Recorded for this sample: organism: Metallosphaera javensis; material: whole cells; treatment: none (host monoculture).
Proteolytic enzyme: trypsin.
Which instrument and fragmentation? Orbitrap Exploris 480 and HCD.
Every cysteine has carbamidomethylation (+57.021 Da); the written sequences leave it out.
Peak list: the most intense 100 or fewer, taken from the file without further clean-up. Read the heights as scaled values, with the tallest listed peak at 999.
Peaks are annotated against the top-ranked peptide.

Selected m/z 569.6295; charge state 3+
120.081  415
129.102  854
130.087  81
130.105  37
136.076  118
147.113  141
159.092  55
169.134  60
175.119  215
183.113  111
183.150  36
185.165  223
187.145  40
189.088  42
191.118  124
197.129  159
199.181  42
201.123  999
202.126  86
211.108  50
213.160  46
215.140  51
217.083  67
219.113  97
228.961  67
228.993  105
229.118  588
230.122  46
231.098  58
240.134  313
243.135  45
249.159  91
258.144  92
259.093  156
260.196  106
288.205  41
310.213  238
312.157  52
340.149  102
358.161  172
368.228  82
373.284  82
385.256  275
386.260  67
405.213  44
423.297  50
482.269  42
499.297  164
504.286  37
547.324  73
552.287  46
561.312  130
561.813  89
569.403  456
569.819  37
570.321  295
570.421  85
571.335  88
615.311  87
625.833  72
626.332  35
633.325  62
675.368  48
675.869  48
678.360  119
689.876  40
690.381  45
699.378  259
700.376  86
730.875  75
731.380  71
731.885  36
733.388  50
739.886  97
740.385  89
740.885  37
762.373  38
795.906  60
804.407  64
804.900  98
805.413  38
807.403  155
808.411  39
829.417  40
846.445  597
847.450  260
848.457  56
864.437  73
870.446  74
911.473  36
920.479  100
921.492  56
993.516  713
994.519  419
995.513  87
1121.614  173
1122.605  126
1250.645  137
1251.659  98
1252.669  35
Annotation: 120.081 [F immonium]; 129.102 [y1-H2O]; 130.087 [y1-NH3]; 130.105 [y1-H2O iso1]; 147.113 [y1]; 201.123 [a2]; 202.126 [a2 iso1]; 211.108 [b2-H2O]; 229.118 [b2]; 230.122 [b2 iso1]; 260.196 [y2]; 340.149 [b3-H2O]; 358.161 [b3]; 561.312 [y9++]; 561.813 [y9++ iso1]; 625.833 [y10++]; 626.332 [y10++ iso1]; 675.368 [y11++]; 675.869 [y11++ iso1]; 730.875 [y12-H2O++]; 731.380 [y12-H2O++ iso1]; 731.885 [y12-H2O++ iso2]; 739.886 [y12++]; 740.385 [y12++ iso1]; 740.885 [y12++ iso2]; 804.407 [y13++]; 1121.614 [y9]; 1250.645 [y10]
Ranking:
  VEEVERFFEANPIK 95%
Molecular formula: C78H119N19O24; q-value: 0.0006; Measured neutral mass: 1705.867 Da; Residues whose order the peaks leave open: R6-P12